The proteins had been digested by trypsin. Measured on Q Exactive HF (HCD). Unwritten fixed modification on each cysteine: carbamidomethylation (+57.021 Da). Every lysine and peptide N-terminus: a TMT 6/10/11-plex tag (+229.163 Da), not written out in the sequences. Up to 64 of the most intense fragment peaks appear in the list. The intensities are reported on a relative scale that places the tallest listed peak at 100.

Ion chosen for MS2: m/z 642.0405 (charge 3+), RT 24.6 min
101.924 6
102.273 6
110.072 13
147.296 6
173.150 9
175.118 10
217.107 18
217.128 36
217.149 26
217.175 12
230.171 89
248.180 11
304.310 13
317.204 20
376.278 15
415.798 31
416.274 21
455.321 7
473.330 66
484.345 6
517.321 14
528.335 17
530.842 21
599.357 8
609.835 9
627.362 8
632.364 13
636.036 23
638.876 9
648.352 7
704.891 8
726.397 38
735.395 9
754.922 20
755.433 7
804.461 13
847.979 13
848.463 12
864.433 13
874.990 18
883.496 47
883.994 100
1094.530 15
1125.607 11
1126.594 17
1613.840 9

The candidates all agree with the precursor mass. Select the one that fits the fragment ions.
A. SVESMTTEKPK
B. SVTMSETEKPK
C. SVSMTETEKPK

Final answer: B, SVTMSETEKPK. Match counts for b and y ions: 11 for A, 15 for B and 12 for C.

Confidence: secure, 99%
Fragment assignments: 230.171: intact tag, 317.204: b1, 376.278: y1, 415.798: y3^2+, 416.274: b2, 455.321: y2-18, 473.330: y2, 517.321: b3, 530.842: y5^2+, 636.036: p-18^3+, 638.876: y7^2+, 648.352: b4, 726.397: b9^2+, 735.395: b5, 754.922: y9^2+, 804.461: y10^2+, 864.433: b6, 1094.530: b8